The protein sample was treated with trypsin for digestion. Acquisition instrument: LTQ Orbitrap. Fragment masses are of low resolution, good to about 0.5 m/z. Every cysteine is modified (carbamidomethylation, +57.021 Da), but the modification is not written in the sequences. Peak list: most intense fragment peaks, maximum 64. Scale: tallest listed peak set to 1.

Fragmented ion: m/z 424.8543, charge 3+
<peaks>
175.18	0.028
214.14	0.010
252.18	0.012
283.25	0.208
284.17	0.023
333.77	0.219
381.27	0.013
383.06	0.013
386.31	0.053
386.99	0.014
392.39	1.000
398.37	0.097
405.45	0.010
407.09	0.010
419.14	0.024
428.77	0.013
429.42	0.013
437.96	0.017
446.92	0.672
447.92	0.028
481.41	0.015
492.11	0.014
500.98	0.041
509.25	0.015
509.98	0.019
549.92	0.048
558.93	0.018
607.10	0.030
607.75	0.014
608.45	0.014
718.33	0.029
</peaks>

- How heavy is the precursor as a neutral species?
  Evaluating 3 × (m/z − 1.00728) gives 1271.541 Da.

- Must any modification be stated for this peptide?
  Yes, the following: phosphorylation on S3.

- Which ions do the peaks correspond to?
  * 175.18 = y1
* 283.25 = b3-H3PO4
* 333.77 = y5++
* 392.39 = precursor-H3PO4+++
* 398.37 = y6++
* 419.14 = precursor-H2O+++
* 446.92 = y7++
* 500.98 = b9-H3PO4++
* 509.25 = b5-H3PO4
* 607.10 = b5

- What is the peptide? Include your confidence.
  #1 RGS[+79.9663]PEYGRDR (firm)

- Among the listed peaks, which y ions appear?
  y1, y5, y6 and y7.

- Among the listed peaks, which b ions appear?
  b5.